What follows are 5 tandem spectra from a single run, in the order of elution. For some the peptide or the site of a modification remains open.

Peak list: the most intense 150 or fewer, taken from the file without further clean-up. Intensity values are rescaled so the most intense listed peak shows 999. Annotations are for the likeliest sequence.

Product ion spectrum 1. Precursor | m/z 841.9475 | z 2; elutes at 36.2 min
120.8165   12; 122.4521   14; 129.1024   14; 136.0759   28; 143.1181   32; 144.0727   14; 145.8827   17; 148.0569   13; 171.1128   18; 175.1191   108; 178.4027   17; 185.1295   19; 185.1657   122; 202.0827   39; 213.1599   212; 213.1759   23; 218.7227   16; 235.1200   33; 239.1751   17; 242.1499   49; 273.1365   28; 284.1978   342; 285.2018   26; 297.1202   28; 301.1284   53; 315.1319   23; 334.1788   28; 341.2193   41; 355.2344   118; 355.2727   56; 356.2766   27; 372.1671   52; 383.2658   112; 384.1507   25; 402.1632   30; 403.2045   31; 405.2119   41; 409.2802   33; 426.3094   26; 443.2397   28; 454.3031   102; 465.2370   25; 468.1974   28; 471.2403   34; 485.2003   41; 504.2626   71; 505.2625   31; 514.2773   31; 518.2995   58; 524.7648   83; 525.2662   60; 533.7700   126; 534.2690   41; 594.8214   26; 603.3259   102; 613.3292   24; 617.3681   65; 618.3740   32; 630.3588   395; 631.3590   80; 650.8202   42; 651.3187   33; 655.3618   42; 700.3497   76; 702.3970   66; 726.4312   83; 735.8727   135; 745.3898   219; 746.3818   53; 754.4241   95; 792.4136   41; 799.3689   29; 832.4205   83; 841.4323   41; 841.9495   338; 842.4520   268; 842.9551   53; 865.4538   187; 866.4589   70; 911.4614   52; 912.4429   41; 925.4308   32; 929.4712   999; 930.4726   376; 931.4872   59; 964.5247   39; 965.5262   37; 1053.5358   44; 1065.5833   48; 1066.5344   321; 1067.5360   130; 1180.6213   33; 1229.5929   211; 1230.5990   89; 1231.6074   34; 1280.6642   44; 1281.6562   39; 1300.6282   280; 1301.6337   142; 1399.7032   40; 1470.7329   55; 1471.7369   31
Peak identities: no assignments
Shortlist: unknown

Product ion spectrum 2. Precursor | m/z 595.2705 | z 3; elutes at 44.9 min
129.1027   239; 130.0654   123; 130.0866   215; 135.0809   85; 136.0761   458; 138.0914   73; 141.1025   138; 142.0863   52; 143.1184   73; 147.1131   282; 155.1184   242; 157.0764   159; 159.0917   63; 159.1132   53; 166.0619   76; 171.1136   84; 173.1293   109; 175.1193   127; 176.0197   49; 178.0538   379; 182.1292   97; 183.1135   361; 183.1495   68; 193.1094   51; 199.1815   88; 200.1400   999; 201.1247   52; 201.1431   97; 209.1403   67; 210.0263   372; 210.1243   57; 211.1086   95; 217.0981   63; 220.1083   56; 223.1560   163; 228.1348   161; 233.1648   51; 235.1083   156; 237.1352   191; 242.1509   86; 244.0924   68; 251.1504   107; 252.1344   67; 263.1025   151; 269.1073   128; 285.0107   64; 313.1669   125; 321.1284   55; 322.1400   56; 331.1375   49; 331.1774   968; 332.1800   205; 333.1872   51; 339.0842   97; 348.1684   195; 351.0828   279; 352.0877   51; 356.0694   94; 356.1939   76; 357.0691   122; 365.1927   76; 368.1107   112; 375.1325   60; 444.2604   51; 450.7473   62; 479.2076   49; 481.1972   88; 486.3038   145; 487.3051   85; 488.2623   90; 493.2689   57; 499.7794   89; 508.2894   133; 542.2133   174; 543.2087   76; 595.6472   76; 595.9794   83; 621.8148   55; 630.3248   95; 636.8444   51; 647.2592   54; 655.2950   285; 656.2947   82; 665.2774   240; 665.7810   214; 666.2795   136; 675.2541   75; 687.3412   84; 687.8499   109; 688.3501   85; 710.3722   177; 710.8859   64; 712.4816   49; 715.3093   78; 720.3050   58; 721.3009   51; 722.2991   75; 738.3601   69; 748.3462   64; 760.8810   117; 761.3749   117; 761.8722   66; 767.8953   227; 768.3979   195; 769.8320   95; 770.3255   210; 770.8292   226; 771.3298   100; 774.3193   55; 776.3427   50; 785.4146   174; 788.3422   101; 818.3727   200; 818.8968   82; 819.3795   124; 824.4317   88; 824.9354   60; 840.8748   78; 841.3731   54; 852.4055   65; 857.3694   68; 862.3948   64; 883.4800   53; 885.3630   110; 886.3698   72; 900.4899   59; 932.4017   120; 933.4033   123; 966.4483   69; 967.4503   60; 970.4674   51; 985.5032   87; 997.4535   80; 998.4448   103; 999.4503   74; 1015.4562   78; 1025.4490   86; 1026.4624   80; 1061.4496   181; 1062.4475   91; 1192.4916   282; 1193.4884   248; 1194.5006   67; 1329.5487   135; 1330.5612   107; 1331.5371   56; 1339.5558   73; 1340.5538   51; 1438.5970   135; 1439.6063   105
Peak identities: no assignments
Shortlist: not identified

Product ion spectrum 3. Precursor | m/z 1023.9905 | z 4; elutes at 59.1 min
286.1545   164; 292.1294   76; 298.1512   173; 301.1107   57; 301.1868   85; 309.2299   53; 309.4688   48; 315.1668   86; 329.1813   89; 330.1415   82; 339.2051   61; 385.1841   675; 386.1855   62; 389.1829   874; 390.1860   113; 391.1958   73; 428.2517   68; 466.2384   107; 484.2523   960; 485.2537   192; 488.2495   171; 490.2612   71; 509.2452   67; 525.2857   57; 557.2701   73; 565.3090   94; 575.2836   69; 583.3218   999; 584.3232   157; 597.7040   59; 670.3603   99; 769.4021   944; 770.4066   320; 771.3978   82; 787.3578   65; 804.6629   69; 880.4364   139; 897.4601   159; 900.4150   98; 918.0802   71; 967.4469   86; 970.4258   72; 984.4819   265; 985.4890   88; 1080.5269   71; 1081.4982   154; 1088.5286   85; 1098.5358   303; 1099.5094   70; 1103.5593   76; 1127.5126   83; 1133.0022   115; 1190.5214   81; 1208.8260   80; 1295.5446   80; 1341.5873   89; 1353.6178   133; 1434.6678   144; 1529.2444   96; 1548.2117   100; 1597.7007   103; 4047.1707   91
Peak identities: no assignments
Shortlist: no reliable match

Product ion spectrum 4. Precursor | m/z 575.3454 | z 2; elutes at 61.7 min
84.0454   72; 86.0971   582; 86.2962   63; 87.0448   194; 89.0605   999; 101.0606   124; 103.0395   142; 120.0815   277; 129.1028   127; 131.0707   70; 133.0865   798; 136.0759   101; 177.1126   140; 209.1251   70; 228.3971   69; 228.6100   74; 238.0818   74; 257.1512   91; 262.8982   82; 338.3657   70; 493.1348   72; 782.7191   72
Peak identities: no assignments
Shortlist: not identified

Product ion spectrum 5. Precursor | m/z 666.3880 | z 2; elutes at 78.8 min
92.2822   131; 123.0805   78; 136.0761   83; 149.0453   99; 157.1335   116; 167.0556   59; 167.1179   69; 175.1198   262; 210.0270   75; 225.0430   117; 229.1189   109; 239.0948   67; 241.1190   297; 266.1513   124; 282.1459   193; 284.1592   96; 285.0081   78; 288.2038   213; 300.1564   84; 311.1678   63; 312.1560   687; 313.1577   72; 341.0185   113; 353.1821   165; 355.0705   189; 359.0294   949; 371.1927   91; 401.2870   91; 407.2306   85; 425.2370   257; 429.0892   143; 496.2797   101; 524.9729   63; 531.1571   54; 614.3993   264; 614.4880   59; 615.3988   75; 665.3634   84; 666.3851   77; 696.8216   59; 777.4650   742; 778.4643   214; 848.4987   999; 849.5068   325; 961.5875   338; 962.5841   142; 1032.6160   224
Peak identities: 175.1198 = y1, 288.2038 = y2, 1032.6160 = y9, 229.1189 = b2, 300.1564 = b3, 282.1459 = b3-18, 666.3851 = prec(2+)
Shortlist:
#1 VEAFLLQAATLR (0.45)

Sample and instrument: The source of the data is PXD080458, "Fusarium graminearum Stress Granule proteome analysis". Sample organism: Fusarium graminearum. Sample details: extract: stress granule-enriched fraction. Enzyme: trypsin. Acquisition was done on Q Exactive.